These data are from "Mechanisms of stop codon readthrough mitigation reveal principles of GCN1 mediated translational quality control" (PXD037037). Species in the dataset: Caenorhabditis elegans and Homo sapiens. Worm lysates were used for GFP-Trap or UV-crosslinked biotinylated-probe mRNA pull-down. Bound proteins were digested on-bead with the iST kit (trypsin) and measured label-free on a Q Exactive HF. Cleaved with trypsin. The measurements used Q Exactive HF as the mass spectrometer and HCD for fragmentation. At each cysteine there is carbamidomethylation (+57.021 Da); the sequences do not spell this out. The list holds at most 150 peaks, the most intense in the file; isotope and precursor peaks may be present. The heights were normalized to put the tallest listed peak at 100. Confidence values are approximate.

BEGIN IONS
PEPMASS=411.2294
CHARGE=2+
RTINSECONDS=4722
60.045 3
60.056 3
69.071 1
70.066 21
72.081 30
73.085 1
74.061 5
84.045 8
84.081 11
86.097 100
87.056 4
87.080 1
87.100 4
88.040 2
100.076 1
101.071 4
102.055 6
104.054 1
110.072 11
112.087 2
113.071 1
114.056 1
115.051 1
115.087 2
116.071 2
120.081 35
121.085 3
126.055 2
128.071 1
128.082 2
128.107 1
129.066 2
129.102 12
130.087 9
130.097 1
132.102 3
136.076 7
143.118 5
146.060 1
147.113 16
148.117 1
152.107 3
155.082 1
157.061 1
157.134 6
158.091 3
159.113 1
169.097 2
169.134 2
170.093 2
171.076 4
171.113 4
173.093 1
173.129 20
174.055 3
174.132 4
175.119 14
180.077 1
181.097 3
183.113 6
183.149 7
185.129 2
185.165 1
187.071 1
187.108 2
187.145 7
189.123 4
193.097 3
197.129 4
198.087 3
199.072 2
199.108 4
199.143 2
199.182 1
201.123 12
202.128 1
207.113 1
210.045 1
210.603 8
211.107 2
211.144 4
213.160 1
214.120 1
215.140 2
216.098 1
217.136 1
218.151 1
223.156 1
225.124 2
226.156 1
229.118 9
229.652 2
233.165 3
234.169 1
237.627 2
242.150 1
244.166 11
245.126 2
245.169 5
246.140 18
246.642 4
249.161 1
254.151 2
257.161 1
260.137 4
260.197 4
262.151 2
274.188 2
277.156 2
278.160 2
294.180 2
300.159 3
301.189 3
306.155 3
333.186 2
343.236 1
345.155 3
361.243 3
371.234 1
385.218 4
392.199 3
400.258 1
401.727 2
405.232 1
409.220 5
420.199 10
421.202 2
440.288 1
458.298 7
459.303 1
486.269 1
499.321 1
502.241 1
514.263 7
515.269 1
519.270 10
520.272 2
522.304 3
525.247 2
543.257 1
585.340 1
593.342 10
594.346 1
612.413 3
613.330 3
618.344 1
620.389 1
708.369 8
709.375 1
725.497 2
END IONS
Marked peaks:
  175.119 y1
  262.151 y2
  409.220 y3
  522.304 y4
  593.342 y5
  708.369 y6
  229.118 b2
  300.159 b3
  158.091 y1-NH3
  245.126 y2-NH3
  201.123 a2
  60.045 imm S
  86.097 imm L/I
  88.040 imm D
  112.087 imm R-NH3
  120.081 imm F
  87.100 imm L/I isotope
  121.085 imm F isotope
  202.128 a2 isotope
  594.346 y5 isotope
  709.375 y6 isotope
Match: LDALFSR
Confidence: high, 99%
Formula: C37H60N10O11; Monoisotopic mass: 820.4443 Da; Error: -0.1 ppm; Matched intensity: 32%; Cleavages seen: 6 of 6; Species: Caenorhabditis elegans; Order not fixed by the main ion series: none